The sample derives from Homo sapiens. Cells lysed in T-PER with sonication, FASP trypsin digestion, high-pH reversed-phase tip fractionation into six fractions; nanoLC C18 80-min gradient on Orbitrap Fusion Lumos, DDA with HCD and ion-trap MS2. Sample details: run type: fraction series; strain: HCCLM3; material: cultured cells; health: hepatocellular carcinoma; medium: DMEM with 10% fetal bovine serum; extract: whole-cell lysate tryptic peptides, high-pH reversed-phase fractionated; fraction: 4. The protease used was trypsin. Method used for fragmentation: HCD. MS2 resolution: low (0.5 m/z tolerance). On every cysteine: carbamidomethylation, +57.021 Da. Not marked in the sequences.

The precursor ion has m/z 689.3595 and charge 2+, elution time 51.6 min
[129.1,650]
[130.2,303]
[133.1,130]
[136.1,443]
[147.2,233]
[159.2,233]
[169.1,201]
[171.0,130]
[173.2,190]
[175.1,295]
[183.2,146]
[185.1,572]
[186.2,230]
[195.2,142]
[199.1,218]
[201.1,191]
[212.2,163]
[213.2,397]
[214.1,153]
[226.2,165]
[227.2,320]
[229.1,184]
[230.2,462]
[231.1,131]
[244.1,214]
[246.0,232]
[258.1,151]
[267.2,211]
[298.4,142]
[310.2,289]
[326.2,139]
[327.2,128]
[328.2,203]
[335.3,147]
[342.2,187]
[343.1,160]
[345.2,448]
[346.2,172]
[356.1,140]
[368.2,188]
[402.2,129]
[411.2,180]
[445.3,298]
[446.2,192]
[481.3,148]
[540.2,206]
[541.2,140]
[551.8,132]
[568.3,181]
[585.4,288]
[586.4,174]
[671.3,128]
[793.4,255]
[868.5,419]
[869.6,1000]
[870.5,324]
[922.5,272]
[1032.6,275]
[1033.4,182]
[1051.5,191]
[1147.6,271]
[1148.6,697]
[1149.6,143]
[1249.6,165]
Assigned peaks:
y1 175.1
y6 793.4
y7 922.5
y8 1051.5
y9 1148.6
y10 1249.6
b2 230.2
b3 327.2
b5 585.4
b2-H2O 212.2
b2-NH3 213.2
b3-NH3 310.2
b5-NH3 568.3
imm(W) 159.2
y9 M+1 1149.6
Best match: KTPEESWVVFR
Match confidence: very strong
Alternative assignments: none
Theoretical neutral mass: 1376.7089 Da; Mass error: -3.2 ppm; Intensity explained: 26%; Bond coverage: 6 of 10; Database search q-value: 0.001; Protein: Sorting nexin-16 (SNX16, P57768); Neutral mass: 1376.704 Da